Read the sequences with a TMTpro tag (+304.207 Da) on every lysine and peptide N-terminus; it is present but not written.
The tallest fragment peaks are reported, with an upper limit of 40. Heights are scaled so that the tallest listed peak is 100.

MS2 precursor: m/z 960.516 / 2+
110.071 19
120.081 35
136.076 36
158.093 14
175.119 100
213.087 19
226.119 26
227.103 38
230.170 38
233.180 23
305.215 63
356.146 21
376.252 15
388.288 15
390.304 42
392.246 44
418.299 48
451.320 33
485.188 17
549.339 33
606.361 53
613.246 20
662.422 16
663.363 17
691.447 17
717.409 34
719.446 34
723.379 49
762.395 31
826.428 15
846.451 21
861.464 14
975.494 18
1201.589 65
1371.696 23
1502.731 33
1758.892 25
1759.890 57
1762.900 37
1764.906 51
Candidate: IMGIPEEEQMGLLR 99%
Theoretical neutral mass: 1919.0181 Da | Bond coverage: 8 of 13 | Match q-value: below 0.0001 | From protein: Myosin-9 (MYH9, P35579) | Precursor neutral mass: 1919.017 Da | Order taken from the database: P5-E6, Q9-L13
Annotation: 175.12 y1, 717.41 y6, 846.45 y7, 975.49 y8, 1201.59 y10, 1371.70 y12, 1502.73 y13, 418.30 b1, 549.34 b2, 606.36 b3, 719.45 b4, 158.09 y1-NH3, 390.30 a1, 691.45 a4, 356.15 internal-PEE, 485.19 internal-PEEE, 613.25 internal-PEEEQ, 305.22 cleaved tag

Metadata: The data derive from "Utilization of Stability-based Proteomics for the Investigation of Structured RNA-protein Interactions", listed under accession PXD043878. Species: Homo sapiens. Experimental condition: strain: LNCaP; material: nuclear lysate. Proteolysis: trypsin. Tandem mass spectra were obtained on Orbitrap Exploris 480 by means of HCD fragmentation.